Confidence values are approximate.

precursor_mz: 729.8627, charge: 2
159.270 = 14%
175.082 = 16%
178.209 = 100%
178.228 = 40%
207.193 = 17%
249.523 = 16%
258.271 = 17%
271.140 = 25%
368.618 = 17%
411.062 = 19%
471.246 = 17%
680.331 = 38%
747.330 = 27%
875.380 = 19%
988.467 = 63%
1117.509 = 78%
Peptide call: VK(+114.04)ELQAEQEDR
Match probability: 99%
Monoisotopic mass: 1457.7110 Da
Precursor error: -0.1 ppm
Bonds covered: 5 of 10
Source protein: Vigilin (HDLBP, Q00341)
Position in protein: 1038-1048
Protein's organism: Homo sapiens
Residues whose order the peaks leave open: A6-R11
Annotated peaks: [(1117.51, "y9"), (988.47, "y8"), (680.33, "y10^2"), (747.33, "y6"), (875.38, "y7")]

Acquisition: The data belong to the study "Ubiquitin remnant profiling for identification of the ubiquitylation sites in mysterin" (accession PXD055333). Species of origin: Homo sapiens. Conditions of this sample: strain: HEK293T; material: cells; genotype: mysterin RING finger and ATPase mutant (H4014N/K2426A/K2775A) overexpression; extract: K-ε-GG ubiquitin remnant peptide enrichment. The sample was digested using trypsin. For these measurements the instrument was Orbitrap Fusion Lumos and fragmentation was done by HCD.